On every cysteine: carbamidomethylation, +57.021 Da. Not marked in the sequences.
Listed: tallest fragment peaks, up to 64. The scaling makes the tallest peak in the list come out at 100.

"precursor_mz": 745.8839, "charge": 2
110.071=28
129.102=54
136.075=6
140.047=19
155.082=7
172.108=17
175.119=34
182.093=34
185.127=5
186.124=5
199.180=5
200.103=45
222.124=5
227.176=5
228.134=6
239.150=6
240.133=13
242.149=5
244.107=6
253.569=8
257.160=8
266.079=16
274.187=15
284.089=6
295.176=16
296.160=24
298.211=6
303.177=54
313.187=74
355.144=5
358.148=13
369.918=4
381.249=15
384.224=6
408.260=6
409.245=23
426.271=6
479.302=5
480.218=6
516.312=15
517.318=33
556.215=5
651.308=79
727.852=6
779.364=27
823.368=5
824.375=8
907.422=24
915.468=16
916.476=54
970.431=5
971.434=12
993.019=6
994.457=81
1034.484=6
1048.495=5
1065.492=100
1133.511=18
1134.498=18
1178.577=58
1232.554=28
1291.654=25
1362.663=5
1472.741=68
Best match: QALLASQQPSYER
Estimated confidence: 0.99
Close rivals: none
Elemental formula: C64H103N19O22; Monoisotopic mass: 1489.7525 Da; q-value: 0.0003; Protein: Acetyl-CoA carboxylase (NEMVEDRAFT_v1g20079, A7RXZ3); Protein positions: 986-998; Organism: Nematostella vectensis
Ion assignments:
175.119 → y1
651.308 → y5
779.364 → y6
907.422 → y7
994.457 → y8
1065.492 → y9
1178.577 → y10
1291.654 → y11
200.103 → b2
313.187 → b3
426.271 → b4
182.093 → b2-18
295.176 → b3-18
296.160 → b3-17
408.260 → b4-18
409.245 → b4-17
479.302 → b5-18
172.108 → a2
185.127 → int. AL
199.180 → int. LL-28
227.176 → int. LL
298.211 → int. ALL
136.075 → immonium Y

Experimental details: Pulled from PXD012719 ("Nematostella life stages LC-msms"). The sample comes from Nematostella vectensis. Proteins were subjected to digestion with trypsin. Analysis was carried out on Q Exactive. The peak lists were processed by MaxQuant, which moves fragments of known charge to their 1+ m/z.